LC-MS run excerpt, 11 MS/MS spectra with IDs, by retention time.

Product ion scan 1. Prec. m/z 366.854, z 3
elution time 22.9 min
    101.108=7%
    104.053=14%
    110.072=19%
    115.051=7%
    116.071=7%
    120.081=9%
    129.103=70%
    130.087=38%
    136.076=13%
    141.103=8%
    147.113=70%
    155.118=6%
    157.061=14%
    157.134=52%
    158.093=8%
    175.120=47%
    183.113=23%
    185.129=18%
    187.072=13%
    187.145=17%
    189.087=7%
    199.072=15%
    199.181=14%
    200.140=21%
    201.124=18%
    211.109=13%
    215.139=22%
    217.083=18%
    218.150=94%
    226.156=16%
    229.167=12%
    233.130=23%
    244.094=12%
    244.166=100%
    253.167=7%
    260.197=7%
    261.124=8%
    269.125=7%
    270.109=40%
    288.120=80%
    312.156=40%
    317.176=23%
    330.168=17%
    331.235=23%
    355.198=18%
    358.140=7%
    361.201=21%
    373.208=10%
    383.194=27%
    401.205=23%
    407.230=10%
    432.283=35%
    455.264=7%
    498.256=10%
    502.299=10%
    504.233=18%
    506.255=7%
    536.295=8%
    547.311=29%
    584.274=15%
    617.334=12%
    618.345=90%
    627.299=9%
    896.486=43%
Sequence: SDIREHWR
Conf.: 90%
Not ruled out: nothing close
Observed mass: 1097.540 Da
Fragment ions: 110.072 [H immonium], 158.093 [y1-NH3], 175.120 [y1], 361.201 [y2], 383.194 [y5-H2O++], 498.256 [y3], 506.255 [y7++], 584.274 [b5-NH3], 627.299 [y4], 896.486 [y6]

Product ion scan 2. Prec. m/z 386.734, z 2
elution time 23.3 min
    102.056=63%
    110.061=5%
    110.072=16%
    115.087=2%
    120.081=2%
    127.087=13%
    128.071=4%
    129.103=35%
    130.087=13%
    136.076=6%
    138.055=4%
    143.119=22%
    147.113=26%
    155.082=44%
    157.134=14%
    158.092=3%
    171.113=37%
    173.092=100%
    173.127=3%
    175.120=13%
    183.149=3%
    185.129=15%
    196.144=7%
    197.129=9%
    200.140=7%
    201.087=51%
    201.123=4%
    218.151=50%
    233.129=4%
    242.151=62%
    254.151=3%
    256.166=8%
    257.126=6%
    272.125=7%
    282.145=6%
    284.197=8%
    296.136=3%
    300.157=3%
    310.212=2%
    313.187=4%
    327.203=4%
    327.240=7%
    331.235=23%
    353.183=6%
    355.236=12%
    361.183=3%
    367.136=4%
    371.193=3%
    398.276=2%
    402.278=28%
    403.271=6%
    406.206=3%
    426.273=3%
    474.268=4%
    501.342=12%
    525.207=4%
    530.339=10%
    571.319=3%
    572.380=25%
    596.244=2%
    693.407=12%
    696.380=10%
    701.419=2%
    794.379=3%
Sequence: AEAVALAK
Conf.: 99%
Not ruled out: nothing close
Observed mass: 771.453 Da
Fragment ions: 102.056 [E immonium], 129.103 [y1-H2O], 130.087 [y1-NH3], 147.113 [y1], 173.092 [a2], 200.140 [y2-H2O], 201.087 [b2], 201.123 [y2-NH3], 218.151 [y2], 242.151 [int. AVA], 256.166 [int. ALA], 272.125 [b3], 282.145 [int. EAV-H2O], 284.197 [int. VAL], 300.157 [int. EAV], 331.235 [y3], 353.183 [b4-H2O], 355.236 [int. AVAL], 371.193 [b4], 501.342 [y5], 572.380 [y6], 701.419 [y7]
Likely also present: SAHNDAVGPYKGGIR/4 at m/z 386.20, with 175.120 [y1], 296.136 [b3], 525.207 [b5], 530.339 [y5], 596.244 [b6], 693.407 [y6]

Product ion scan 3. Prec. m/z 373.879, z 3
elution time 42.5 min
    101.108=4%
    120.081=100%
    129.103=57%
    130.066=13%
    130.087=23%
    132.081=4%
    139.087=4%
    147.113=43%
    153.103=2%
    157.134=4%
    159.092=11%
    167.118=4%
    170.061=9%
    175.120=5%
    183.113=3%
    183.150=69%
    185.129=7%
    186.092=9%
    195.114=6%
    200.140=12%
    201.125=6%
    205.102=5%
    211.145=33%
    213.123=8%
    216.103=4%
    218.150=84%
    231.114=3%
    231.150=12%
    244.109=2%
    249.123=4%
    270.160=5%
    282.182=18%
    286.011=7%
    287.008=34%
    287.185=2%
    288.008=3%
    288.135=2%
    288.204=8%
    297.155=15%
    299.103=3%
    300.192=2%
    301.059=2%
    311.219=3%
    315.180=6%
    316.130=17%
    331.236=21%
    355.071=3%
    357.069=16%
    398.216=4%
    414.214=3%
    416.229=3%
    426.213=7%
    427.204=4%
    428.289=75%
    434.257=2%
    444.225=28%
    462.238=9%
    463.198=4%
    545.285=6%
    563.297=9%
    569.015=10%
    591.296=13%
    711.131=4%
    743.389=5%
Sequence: KWEFTPIAK
Conf.: 99%
Not ruled out: nothing close
Observed mass: 1118.615 Da
Fragment ions: 101.108 [a1], 120.081 [F immonium], 129.103 [y1-H2O], 130.087 [y1-NH3], 147.113 [y1], 157.134 [int. IA-CO], 159.092 [W immonium], 183.150 [int. PI-CO], 185.129 [int. IA], 200.140 [y2-H2O], 201.125 [y2-NH3], 211.145 [int. PI], 218.150 [y2], 231.114 [int. FT-H2O], 249.123 [int. FT], 282.182 [int. PIA], 287.185 [a2], 288.135 [int. WE-CO], 315.180 [b2], 316.130 [int. WE], 331.236 [y3], 416.229 [a3], 426.213 [b3-H2O], 427.204 [b3-NH3], 428.289 [y4], 444.225 [b3], 463.198 [int. WEF], 563.297 [a4], 591.296 [b4]

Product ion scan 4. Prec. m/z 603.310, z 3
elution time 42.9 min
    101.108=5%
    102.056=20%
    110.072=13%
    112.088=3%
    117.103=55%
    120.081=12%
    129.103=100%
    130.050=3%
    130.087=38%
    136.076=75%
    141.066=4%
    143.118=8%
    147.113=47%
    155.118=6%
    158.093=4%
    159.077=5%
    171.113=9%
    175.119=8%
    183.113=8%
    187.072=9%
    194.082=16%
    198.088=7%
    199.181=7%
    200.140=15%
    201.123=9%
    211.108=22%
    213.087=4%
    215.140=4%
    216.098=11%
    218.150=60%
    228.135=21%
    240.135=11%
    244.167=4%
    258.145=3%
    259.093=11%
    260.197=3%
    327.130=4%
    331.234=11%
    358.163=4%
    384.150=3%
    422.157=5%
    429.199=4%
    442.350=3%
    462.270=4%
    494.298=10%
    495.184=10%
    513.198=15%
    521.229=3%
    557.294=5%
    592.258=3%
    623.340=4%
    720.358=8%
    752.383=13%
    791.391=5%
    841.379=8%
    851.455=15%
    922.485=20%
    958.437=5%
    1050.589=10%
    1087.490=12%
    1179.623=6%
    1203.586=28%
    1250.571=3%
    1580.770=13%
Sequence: VQGENTEKAVEEYIAK
Conf.: 99%
Not ruled out: nothing close
Observed mass: 1806.908 Da
Fragment ions: 101.108 [K immonium], 102.056 [E immonium], 129.103 [y1-H2O], 130.087 [y1-NH3], 136.076 [Y immonium], 143.118 [int. AV-CO], 147.113 [y1], 159.077 [int. GE-CO], 171.113 [int. AV], 187.072 [int. GE], 198.088 [int. NT-H2O], 200.140 [a2], 201.123 [y2-NH3], 211.108 [b2-NH3], 216.098 [int. NT], 218.150 [y2], 228.135 [b2], 240.135 [int. EK-H2O], 258.145 [int. EK], 259.093 [int. EE], 331.234 [y3], 358.163 [int. VEE], 422.157 [int. EEY], 429.199 [int. AVEE], 494.298 [y4], 623.340 [y5], 752.383 [y6], 851.455 [y7], 922.485 [y8], 1050.589 [y9], 1179.623 [y10], 1580.770 [y14]

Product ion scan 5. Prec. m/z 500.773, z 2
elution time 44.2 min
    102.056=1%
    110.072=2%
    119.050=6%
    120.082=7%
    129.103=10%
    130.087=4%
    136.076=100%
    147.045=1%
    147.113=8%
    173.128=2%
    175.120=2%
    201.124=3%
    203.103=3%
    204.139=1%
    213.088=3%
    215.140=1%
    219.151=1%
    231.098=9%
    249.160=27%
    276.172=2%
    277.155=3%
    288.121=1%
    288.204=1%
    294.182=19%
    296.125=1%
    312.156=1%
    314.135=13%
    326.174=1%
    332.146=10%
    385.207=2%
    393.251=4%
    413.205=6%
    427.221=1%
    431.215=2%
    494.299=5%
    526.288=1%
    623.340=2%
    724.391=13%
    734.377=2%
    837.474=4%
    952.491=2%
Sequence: YLTETVFK
Conf.: 99%
Not ruled out: nothing close
Observed mass: 999.531 Da
Fragment ions: 102.056 [E immonium], 120.082 [F immonium], 129.103 [y1-H2O], 130.087 [y1-NH3], 136.076 [Y immonium], 147.113 [y1], 173.128 [int. TV-CO], 201.124 [int. TV], 203.103 [int. TE-CO], 213.088 [int. TE-H2O], 215.140 [int. LT], 231.098 [int. TE], 249.160 [a2], 276.172 [y2-H2O], 277.155 [b2], 294.182 [y2], 314.135 [int. TET-H2O], 332.146 [int. TET], 393.251 [y3], 431.215 [int. TETV], 494.299 [y4], 623.340 [y5], 724.391 [y6], 837.474 [y7]

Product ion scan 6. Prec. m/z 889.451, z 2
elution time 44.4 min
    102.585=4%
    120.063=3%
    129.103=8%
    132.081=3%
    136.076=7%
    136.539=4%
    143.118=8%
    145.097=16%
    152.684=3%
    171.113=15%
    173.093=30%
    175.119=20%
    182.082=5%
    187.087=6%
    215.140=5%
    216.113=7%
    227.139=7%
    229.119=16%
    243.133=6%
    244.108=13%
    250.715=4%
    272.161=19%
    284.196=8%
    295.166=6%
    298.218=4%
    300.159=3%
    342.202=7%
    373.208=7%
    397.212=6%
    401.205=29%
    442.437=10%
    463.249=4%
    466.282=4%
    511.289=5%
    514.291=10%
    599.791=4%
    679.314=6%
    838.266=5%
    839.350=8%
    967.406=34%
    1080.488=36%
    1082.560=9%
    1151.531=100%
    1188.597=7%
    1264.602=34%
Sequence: TAVELIALQC[Carbamidomethyl]SEC[Carbamidomethyl]KR
Conf.: 99%
Not ruled out: nothing close
Observed mass: 1776.887 Da
Fragment ions: 143.118 [int. AV-CO], 145.097 [a2], 171.113 [int. AV], 173.093 [b2], 175.119 [y1], 215.140 [int. EL-CO], 229.119 [int. VE], 243.133 [int. EL], 272.161 [b3], 300.159 [int. AVE], 342.202 [int. VEL], 373.208 [a4], 401.205 [b4], 463.249 [y3], 514.291 [b5], 679.314 [y5], 839.350 [y6], 967.406 [y7], 1080.488 [y8], 1082.560 [b10-NH3], 1151.531 [y9], 1264.602 [y10]

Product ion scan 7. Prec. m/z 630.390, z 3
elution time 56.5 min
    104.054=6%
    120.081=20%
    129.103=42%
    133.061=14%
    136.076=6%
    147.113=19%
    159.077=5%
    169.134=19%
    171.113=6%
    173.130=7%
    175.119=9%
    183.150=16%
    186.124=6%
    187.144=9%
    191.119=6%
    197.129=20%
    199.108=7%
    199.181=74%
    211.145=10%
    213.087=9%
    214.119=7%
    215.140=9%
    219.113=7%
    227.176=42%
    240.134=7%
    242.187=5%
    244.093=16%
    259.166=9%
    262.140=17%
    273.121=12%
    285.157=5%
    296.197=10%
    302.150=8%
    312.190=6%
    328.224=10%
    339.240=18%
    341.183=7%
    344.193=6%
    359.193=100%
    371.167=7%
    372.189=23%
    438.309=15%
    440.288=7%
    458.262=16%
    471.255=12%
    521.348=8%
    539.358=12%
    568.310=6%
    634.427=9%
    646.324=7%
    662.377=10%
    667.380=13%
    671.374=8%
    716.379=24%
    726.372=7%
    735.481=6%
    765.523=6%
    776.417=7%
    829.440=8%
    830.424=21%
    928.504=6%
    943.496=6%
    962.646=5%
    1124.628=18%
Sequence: LLTPLKVPVVSANVVPDK
Conf.: 99%
Not ruled out: nothing close
Observed mass: 1888.148 Da
Fragment ions: 129.103 [y1-H2O], 147.113 [y1], 199.181 [a2], 227.176 [b2], 262.140 [y2], 273.121 [int. SAN], 285.157 [int. ANV], 296.197 [int. VPV], 312.190 [int. LTP], 328.224 [b3], 339.240 [int. PLK], 341.183 [y3-H2O], 359.193 [y3], 372.189 [int. VSAN], 438.309 [int. PLKV], 440.288 [int. TPLK], 458.262 [y4], 568.310 [int. PVVSAN], 634.427 [int. PLKVPV], 671.374 [y6], 765.523 [b7], 829.440 [y8], 928.504 [y9], 1124.628 [y11]

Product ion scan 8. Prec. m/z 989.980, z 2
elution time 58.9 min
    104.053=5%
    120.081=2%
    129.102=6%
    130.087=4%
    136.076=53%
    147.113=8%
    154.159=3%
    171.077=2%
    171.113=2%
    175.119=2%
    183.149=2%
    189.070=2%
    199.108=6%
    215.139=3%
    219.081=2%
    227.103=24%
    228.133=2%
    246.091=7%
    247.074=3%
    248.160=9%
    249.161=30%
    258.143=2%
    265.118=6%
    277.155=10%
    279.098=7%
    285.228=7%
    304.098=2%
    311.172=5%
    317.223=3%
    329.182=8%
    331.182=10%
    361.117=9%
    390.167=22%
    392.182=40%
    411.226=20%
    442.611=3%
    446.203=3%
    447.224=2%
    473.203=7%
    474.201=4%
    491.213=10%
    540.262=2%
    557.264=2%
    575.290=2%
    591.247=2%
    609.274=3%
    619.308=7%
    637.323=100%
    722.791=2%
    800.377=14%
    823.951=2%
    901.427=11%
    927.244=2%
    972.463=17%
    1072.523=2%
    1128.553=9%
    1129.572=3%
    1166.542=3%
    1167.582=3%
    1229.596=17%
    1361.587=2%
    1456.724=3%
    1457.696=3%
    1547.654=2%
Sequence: IYDMGGITGVATYPEYTK
Conf.: 99%
Not ruled out: nothing close
Observed mass: 1977.945 Da
Fragment ions: 104.053 [M immonium], 129.102 [y1-H2O], 130.087 [y1-NH3], 136.076 [Y immonium], 147.113 [y1], 171.113 [int. GI], 189.070 [int. MG], 199.108 [int. PE-CO], 215.139 [int. IT], 219.081 [int. DM-CO], 227.103 [int. PE], 228.133 [int. GGI], 246.091 [int. MGG], 247.074 [int. DM], 248.160 [y2], 249.161 [a2], 258.143 [int. TGV], 265.118 [int. TY], 277.155 [b2], 279.098 [int. YD], 304.098 [int. DMG], 329.182 [int. GGIT], 361.117 [int. DMGG], 390.167 [int. YPE], 392.182 [b3], 411.226 [y3], 491.213 [int. TYPE], 540.262 [y4], 619.308 [y5-H2O], 637.323 [y5], 800.377 [y6], 901.427 [y7], 972.463 [y8], 1128.553 [y10], 1229.596 [y11], 1456.724 [y14]

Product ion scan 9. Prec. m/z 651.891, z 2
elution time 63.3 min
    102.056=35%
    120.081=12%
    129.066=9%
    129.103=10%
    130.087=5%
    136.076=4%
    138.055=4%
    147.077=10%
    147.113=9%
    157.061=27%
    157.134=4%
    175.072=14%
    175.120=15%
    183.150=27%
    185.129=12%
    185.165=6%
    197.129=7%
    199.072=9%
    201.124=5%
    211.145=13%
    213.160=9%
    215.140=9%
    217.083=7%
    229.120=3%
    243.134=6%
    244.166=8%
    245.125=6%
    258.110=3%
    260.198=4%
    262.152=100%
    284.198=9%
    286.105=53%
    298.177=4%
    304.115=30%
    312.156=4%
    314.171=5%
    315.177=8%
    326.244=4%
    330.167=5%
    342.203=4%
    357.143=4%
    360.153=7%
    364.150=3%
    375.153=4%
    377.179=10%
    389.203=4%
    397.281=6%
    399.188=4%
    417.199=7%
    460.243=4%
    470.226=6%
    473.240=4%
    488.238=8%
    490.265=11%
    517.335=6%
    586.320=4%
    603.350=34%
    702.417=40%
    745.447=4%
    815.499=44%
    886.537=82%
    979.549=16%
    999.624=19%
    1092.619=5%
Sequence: IPISFEVTGVLK
Conf.: 90%
Not ruled out: nothing close
Observed mass: 1301.767 Da
Fragment ions: 102.056 [E immonium], 120.081 [F immonium], 129.103 [y1-H2O], 130.087 [y1-NH3], 147.113 [y1], 183.150 [a2], 211.145 [b2], 260.198 [y2], 517.335 [y5], 745.447 [y7], 979.549 [y9]
Likely also present: SSEIALVLLDSR/2 at m/z 651.87, with 175.072 [b2], 175.120 [y1], 262.152 [y2], 304.115 [b3], 377.179 [y3], 417.199 [b4], 488.238 [b5], 490.265 [y4], 603.350 [y5], 702.417 [y6], 815.499 [y7], 886.537 [y8], 999.624 [y9]

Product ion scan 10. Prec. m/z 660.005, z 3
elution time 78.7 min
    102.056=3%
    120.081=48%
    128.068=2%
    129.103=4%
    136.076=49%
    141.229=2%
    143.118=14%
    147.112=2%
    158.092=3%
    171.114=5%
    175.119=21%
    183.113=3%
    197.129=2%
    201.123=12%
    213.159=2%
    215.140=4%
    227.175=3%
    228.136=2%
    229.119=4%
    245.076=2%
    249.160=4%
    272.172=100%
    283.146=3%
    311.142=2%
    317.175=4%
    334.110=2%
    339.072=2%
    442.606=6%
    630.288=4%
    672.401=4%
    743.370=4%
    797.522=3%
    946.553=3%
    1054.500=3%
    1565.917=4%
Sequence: GIINGEDILFYLENDPR
Conf.: 90%
Not ruled out: nothing close
Observed mass: 1976.993 Da
Fragment ions: 102.056 [E immonium], 120.081 [F immonium], 136.076 [Y immonium], 143.118 [a2], 158.092 [y1-NH3], 171.114 [b2], 175.119 [y1], 201.123 [int. DI-CO], 227.175 [int. II], 228.136 [int. IN], 229.119 [int. DI], 245.076 [int. ED], 272.172 [y2], 283.146 [int. FY-CO], 311.142 [int. FY], 630.288 [y5], 743.370 [y6]

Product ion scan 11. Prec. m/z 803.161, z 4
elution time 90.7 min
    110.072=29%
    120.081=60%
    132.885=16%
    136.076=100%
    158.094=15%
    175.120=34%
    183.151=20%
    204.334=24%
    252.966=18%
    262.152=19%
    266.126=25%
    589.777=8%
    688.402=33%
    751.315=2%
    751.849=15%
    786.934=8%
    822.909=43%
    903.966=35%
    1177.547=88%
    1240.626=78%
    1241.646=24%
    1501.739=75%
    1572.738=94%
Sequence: GAHGAYPHTGIDPINAAVNIYQNFAELLSR
Conf.: 90%
Not ruled out: nothing close
Observed mass: 3208.615 Da
Fragment ions: 110.072 [H immonium], 120.081 [F immonium], 136.076 [Y immonium], 158.094 [y1-NH3], 175.120 [y1], 262.152 [y2], 266.126 [b3], 688.402 [y6], 1177.547 [b12], 1240.626 [y10], 1501.739 [b15], 1572.738 [b16]

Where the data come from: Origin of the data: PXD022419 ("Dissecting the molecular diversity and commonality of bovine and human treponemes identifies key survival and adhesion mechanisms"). Sample details: material: cell pellet. The proteins underwent trypsin digestion. Mass spectrometer used: Q Exactive.